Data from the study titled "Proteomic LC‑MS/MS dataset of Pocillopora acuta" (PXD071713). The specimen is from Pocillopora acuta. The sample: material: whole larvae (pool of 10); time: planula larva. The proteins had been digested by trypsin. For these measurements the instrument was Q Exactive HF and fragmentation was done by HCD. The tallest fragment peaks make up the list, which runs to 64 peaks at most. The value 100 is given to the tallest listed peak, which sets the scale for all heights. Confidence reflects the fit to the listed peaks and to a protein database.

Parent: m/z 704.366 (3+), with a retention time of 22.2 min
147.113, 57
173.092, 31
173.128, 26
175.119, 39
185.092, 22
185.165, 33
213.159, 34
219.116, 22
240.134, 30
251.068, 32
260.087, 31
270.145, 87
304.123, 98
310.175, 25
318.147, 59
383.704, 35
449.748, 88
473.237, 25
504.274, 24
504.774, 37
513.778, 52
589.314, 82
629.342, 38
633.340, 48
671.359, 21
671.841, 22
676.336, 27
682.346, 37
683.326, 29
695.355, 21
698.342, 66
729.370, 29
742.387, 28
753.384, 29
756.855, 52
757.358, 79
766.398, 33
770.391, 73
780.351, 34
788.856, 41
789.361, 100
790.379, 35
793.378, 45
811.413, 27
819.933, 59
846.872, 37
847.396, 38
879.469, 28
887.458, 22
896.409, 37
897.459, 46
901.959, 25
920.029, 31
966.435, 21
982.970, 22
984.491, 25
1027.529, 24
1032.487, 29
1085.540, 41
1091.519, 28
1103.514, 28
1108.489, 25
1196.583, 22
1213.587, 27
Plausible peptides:
1) RLEAYHKQTSPLVDYYK	99%
Cleavages seen: 9 of 16
Measured neutral mass: 2110.076 Da
Residues whose order the peaks leave open: R1-Y5, P11-D14
Peak assignments:
449.748 b7²⁺
770.391 b6
819.933 b14²⁺
147.113 y1
513.778 b8²⁺
633.340 b5
897.459 y7
1085.540 y9
504.774 b8-H2O²⁺
879.469 y7-H2O
1213.587 y10
811.413 b14-NH3²⁺
473.237 y3
984.491 y8
310.175 y2
1196.583 y10-NH3
671.359 y11²⁺